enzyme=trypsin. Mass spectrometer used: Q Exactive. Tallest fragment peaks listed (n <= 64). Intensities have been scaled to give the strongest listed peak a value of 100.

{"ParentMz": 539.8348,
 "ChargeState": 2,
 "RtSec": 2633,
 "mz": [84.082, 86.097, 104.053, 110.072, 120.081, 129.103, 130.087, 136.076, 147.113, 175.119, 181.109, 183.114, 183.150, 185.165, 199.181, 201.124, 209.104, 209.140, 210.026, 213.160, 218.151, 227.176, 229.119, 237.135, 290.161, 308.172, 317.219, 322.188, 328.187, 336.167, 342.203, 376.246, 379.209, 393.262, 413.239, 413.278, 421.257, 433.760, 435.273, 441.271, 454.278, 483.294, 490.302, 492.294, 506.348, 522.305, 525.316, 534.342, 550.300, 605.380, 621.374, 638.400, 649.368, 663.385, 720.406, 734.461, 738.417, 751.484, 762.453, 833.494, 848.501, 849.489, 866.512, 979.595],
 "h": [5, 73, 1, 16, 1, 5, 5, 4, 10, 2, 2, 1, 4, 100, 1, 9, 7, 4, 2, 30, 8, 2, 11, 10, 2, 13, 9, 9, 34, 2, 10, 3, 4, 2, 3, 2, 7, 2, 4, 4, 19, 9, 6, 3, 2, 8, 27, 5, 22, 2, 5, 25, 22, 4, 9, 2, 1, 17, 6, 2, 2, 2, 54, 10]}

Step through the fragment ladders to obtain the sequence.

A neutral mass of 1077.655 Da follows from the precursor at m/z 539.8348 with charge 2+.

y series, reading in from the C-terminus, initial value water plus a proton (19.018):
y1 147.113: +128.095 = K
y2 218.151: +71.038 = A
y3 317.219: +99.068 = V
y4 454.278: +137.059 = H
y5 525.316: +71.038 = A
y6 638.400: +113.084 = L/I
y7 751.484: +113.084 = L/I
y8 866.512: +115.028 = D
y9 979.595: +113.083 = L/I
From the final y ion to the whole peptide (MH+): 99.07 = V

Reading the b ions from the N-terminus, with a proton (1.007) as the start:
b2 213.160: +212.153 = a gap consistent with L/I + V
b3 328.187: +115.027 = D
b4 441.271: +113.084 = L/I
b 762.453: +321.182 = residues left unassigned
MH+ - H2O - last b ion: 298.20 = residues left unassigned

The matched peptide reads VLDLLAHVAK and has a calculated mass of 1077.655 Da. The mass differences alone cannot distinguish L from I.

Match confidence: very strong, 99%
Peak annotations:
84.082: imm. K-NH3
86.097: imm. L/I
110.072: imm. H
129.103: y1-H2O+
130.087: y1-NH3+
147.113: y1+
181.109: internal AH-CO
185.165: a2+
199.181: internal LL-CO
201.124: y2-NH3+
209.104: internal AH
209.140: internal HV-CO
213.160: b2+
218.151: y2+
227.176: internal LL
229.119: internal LD
237.135: internal HV
308.172: internal AHV
317.219: y3+
322.188: internal LAH
328.187: b3+
342.203: internal LDL
376.246: y7++
379.209: internal AHVA
413.239: internal DLLA
413.278: a4+
421.257: internal LAHV
433.760: y8++
435.273: internal LLAH
441.271: b4+
454.278: y4+
490.302: y9++
525.316: y5+
621.374: y6-NH3+
638.400: y6+
734.461: y7-NH3+
751.484: y7+
762.453: b7+
848.501: y8-H2O+
849.489: y8-NH3+
866.512: y8+
979.595: y9+